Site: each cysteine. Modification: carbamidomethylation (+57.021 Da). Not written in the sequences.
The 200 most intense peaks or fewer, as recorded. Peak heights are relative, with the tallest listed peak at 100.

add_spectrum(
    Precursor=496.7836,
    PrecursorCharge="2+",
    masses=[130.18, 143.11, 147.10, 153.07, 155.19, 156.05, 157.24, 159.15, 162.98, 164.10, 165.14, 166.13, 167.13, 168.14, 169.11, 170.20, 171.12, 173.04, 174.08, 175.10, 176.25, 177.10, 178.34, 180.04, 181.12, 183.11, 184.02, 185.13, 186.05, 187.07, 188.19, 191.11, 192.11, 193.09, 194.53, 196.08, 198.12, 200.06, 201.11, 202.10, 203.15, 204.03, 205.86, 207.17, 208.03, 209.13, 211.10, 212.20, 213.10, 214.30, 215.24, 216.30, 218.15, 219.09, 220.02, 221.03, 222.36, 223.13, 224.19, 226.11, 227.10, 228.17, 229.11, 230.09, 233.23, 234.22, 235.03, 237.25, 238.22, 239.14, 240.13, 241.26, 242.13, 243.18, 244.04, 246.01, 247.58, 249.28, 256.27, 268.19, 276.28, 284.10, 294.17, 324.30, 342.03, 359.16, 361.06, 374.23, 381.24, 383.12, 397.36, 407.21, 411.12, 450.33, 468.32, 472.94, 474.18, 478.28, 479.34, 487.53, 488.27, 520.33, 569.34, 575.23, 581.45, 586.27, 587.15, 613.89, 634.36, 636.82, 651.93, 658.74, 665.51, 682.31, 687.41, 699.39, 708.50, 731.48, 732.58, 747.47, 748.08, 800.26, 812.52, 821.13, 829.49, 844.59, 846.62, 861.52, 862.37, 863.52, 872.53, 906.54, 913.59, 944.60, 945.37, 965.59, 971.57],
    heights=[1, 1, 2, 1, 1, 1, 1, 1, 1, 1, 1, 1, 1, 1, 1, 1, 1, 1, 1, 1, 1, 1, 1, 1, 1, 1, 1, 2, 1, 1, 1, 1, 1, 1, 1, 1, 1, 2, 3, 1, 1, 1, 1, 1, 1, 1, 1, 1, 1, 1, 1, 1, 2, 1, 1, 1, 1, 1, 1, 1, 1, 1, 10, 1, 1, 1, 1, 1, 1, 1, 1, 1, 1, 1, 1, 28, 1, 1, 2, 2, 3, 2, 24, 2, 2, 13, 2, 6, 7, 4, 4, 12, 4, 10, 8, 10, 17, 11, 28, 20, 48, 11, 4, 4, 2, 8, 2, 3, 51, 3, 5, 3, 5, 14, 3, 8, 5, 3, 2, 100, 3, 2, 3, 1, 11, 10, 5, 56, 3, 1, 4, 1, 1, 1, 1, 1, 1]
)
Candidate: MNLNLIFK (firm)
Mass error: +0.2 ppm; Share of listed intensity explained: 58%; Bonds covered: 6 of 7; Source protein: Aerobactin biosynthesis IucA/IucC family protein (NWMN_2082, A0A0H3K9S8); Location: 1-8; Species: Staphylococcus aureus; Precursor neutral mass: 991.553 Da
Fragment assignments: y2 294.17 | y3 407.21 | y4 520.33 | y5 634.36 | y6 747.47 | y6++ 374.23 | y7 861.52 | b2 246.01 | b3 359.16 | b5 586.27 | b6 699.39 | b2-NH3 229.11 | b5-NH3 569.34 | b6-NH3 682.31 | b7-NH3 829.49 | a2 218.15 | precursor-H2O++ 487.53 | b5 iso1 587.15 | y7 iso1 862.37

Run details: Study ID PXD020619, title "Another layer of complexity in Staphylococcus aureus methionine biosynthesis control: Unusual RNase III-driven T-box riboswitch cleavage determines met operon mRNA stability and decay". The sample was obtained from Staphylococcus aureus subsp. aureus str. Newman. Sample conditions: strain: Newman; material: cells; medium: chemically defined medium without methionine; treatment: methionine addition after methionine deprivation; dose: 10 mM methionine. Digest: trypsin. Expect fragment mass errors of up to 0.5 m/z.